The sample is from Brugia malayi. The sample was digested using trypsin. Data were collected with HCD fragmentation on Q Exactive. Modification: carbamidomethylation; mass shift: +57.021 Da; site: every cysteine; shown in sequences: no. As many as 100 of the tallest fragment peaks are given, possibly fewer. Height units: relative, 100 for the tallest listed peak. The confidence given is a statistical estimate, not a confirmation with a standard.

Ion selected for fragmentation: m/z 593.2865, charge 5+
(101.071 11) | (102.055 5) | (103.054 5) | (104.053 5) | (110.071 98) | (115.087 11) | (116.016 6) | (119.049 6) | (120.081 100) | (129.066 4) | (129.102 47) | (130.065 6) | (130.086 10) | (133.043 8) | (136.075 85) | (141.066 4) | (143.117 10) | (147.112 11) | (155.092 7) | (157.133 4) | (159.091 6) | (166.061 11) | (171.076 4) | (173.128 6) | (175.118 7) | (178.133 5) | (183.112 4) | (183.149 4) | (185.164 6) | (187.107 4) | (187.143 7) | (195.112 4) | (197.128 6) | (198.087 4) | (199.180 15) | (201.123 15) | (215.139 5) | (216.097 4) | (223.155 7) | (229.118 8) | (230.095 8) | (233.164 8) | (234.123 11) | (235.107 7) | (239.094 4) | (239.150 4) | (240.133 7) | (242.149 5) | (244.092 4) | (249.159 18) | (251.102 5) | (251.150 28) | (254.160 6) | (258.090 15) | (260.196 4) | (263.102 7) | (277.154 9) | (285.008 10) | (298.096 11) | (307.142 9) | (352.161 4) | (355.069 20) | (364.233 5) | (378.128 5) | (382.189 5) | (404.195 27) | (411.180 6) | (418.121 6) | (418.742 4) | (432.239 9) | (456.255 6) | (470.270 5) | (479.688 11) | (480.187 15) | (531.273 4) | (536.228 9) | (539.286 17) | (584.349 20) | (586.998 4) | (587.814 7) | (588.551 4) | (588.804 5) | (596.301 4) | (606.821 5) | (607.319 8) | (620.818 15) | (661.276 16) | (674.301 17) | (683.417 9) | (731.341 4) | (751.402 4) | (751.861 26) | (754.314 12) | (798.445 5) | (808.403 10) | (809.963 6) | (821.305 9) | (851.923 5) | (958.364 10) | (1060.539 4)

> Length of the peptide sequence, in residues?
23 residues long.

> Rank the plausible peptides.
KQLENLHVDYFDLYLIHCPCPCK
Match probability: 99%

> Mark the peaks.
y1 147.112
y2 307.142
y3 404.195
y5 661.276
y6 821.305
y7 958.364
y7^2 479.688
y8^2 536.228
y10^2 674.301
b7^2 432.239
b9^2 539.286
b10^2 620.818
b12^2 751.861
b13^2 808.403
y1-H2O 129.102
y1-NH3 130.086
b2-H2O 239.150
b2-NH3 240.133
b2-H2O^2 120.081
b5-NH3 596.301
b9-NH3 1060.539
int(DL-CO) 201.123
int(EN-CO) 216.097
int(LH-CO) 223.155
int(DL) 229.118
int(CP-CO) 230.095
int(FD-CO) 235.107
int(QL) 242.149
int(EN) 244.092
int(LY-CO) 249.159
int(LH) 251.150
int(CP) 258.090
int(FD) 263.102
int(LY) 277.154
int(HC) 298.096
int(HVD) 352.161
int(LIH) 364.233
int(IHC) 411.180
int(CPC) 418.121
Imm-Q 101.071
Imm-E 102.055
Imm-H 110.071
Imm-C(cam) 133.043
Imm-Y 136.075